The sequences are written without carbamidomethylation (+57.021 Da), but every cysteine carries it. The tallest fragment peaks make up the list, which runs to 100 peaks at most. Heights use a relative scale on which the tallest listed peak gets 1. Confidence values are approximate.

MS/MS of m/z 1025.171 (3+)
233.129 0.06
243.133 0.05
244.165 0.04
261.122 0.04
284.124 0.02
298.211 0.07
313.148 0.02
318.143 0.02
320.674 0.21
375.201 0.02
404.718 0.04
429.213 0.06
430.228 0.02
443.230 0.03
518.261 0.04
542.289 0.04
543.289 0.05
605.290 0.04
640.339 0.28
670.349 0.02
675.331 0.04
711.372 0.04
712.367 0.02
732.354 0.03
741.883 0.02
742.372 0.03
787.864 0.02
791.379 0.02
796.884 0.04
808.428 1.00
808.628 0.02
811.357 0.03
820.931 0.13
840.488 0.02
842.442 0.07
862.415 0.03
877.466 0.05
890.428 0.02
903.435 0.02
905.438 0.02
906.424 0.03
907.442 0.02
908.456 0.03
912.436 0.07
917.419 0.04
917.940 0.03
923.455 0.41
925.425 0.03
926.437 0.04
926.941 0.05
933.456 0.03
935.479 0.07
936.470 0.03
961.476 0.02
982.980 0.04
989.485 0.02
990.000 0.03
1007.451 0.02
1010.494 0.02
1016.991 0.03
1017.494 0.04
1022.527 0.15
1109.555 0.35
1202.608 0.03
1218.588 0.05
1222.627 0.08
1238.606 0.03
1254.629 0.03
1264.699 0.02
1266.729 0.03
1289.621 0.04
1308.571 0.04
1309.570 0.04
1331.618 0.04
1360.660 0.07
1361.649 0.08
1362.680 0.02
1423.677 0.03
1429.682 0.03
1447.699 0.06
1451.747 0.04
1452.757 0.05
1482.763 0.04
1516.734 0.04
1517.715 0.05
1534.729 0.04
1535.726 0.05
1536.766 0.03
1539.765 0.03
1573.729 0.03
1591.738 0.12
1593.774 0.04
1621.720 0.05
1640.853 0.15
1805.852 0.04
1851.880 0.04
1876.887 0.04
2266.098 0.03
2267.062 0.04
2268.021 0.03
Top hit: LEWLQQHPGEAASSGPYLSVDPAPPAAER 99%
PTMs: none | Chemical formula: C137H205N37O44 | Share of listed intensity explained: 66% | Cleavages seen: 20 of 28 | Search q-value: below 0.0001
Ion assignments:
ion	m/z
int(PY-CO)	233.129
b2	243.133
int(PY)	261.122
int(PGE)	284.124
int(GPY)	318.143
y6++	320.674
y3	375.201
y8++	404.718
b3	429.213
b4	542.289
y5	543.289
y6	640.339
b5	670.349
int(PYLSVD)	675.331
y7	711.372
y14++	741.883
b15-NH3++	787.864
y8	808.428
y9-H2O	905.438
y9-NH3	906.424
b17-H2O++	917.419
y9	923.455
b17++	926.437
b17++ 13C	926.941
b7	935.479
b18++	982.980
b19-H2O++	1017.494
y10	1022.527
y11	1109.555
b10	1218.588
y12	1222.627
b11	1289.621
b12	1360.660
b13-H2O	1429.682
b13	1447.699
y14	1482.763
b14-H2O	1516.734
b14-NH3	1517.715
b14	1534.729
b14 13C	1535.726
y15	1539.765
b15-H2O	1573.729
b15	1591.738
b17	1851.880
b21	2266.098

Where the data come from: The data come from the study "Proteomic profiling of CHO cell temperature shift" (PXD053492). Species sampled: Cricetulus griseus. Sample details: strain: CHO-K1 (monoclonal antibody producing); material: cells; medium: SFM-II; treatment: temperature shift to 31 °C. Digested with trypsin. The peptide ions were fragmented by HCD; the mass spectrometer was Orbitrap Eclipse.